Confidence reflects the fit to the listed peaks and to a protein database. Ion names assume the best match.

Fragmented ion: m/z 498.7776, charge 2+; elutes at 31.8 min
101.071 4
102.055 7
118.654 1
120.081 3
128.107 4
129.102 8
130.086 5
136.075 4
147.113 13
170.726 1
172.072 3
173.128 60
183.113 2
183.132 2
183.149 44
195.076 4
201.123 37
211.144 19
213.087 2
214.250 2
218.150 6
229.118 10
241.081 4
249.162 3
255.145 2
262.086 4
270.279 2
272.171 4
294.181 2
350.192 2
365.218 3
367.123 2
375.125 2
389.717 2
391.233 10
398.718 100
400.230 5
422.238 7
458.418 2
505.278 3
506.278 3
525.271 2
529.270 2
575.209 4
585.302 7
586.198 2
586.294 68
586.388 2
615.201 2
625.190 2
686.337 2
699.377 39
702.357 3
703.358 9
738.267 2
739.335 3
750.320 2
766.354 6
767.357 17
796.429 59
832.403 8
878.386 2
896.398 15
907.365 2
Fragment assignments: 101.071 (immonium Q), 102.055 (immonium E), 173.128 (a2), 183.113 (b2-18), 183.149 (internal PL-28), 201.123 (b2), 211.144 (internal PL), 255.145 (y2-17), 272.171 (y2), 350.192 (y6(2+)), 389.717 (y7-18(2+)), 398.718 (y7(2+)), 400.230 (y3), 529.270 (y4), 586.294 (y5), 699.377 (y6), 796.429 (y7)
Proposed peptide: TVPLGEQPR (very high)
Mods: none | Bonds covered: 6 of 8 | Precursor neutral mass: 995.541 Da

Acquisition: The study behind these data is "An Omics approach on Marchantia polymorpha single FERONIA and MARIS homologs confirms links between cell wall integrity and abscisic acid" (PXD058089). Derived from Marchantia polymorpha. Sample details: run type: fraction series; material: thallus with rhizoids; pooled conditions: Tak-1, Tak-2, Mpfer-1, Mpmri-1; extract: strong cation exchange fractionation; fraction: SCX fraction 5. Proteins were subjected to digestion with trypsin. Instrument: Q Exactive Plus; fragmentation: HCD.